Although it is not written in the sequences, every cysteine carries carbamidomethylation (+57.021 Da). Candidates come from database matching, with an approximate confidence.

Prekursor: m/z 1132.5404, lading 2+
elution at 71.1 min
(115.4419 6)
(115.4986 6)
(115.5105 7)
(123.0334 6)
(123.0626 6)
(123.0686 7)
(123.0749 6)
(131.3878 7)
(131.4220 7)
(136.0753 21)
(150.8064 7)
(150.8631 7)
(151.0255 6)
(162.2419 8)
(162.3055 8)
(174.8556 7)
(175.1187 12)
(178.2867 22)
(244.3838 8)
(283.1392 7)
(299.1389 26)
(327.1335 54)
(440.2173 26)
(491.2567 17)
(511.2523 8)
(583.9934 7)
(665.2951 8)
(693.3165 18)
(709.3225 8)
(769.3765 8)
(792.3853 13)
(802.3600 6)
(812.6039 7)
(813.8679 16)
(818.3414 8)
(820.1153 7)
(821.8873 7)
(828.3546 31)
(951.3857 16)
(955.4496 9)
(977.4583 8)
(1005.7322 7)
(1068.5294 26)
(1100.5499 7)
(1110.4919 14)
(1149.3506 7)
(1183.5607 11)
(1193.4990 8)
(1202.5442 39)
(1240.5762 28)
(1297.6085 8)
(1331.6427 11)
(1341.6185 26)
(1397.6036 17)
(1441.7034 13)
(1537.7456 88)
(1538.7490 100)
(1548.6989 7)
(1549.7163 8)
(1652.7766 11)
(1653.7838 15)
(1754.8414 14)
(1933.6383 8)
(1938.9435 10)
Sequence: YYLATDPVTGDLYVSDTNTR [almost certain]
Error: +0.8 ppm | Intensity explained: 54% | Bond coverage: 14 of 19 | Taxon: Homo sapiens | Residues whose order the peaks leave open: P7-V8, S15-D16, T17-T19
Identified fragments: 175.1187 is y1 +R, 491.2567 is y4 +TNT, 693.3165 is y6 +SD, 792.3853 is y7 +V, 955.4496 is y8 +Y, 1068.5294 is y9 +L, 1183.5607 is y10 +D, 1240.5762 is y11 +G, 1341.6185 is y12 +T, 1537.7456 is y14 +PV, 769.3765 is y14++, 1652.7766 is y15 +D, 327.1335 is b2 +YY, 440.2173 is b3 +L, 511.2523 is b4 +A, 709.3225 is b6-H2O, 299.1389 is a2, 136.0753 is imm Y, 1538.7490 is y14 13C, 1653.7838 is y15 13C

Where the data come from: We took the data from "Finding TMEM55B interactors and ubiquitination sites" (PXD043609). This one is from Homo sapiens. Recorded for this sample: strain: U2OS; material: cells; genotype: overexpression of TMEM55B-GFP; extract: GFP immunoprecipitation, gel bands. The peptides come from proteins digested with trypsin. For these measurements the instrument was Orbitrap Fusion Lumos and fragmentation was done by HCD.